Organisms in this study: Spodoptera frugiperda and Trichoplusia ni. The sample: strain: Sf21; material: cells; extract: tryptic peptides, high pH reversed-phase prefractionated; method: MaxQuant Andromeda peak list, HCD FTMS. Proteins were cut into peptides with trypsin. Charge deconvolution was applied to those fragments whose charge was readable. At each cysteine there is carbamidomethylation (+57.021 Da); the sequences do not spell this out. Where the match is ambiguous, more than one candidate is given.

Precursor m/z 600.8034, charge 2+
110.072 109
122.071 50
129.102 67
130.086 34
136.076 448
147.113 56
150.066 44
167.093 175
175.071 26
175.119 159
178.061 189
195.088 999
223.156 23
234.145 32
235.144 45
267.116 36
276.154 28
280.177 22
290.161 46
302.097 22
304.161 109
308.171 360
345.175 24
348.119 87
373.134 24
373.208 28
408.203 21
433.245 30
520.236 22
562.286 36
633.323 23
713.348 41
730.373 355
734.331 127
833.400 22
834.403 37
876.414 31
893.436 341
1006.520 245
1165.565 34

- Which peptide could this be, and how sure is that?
  GHIYPLSEER
Confidence: near certain

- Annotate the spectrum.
  imm(H) 110.072 | imm(Y) 136.076 | a2 167.093 | y1 175.119 | b2 195.088 | a3 280.177 | b3-18 290.161 | y2 304.161 | b3 308.171 | y4 520.236 | y5 633.323 | y6-17 713.348 | y6 730.373 | y7-17 876.414 | y7 893.436 | y8 1006.520

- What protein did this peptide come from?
  nicotinamidase (LOC118278164, A0A9R0DZT4, Spodoptera frugiperda), residues 72 to 81 (other genes whose proteins hold it: 2).

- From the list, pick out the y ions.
  y1, y2, y4, y5, y6, y7 and y8.

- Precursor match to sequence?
  By calculation the m/z is 600.8040, which means an error of -1.0 ppm.

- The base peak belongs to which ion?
  The signal at m/z 195.088 corresponds to b2, namely the first 2 residues (GH), charge 1+.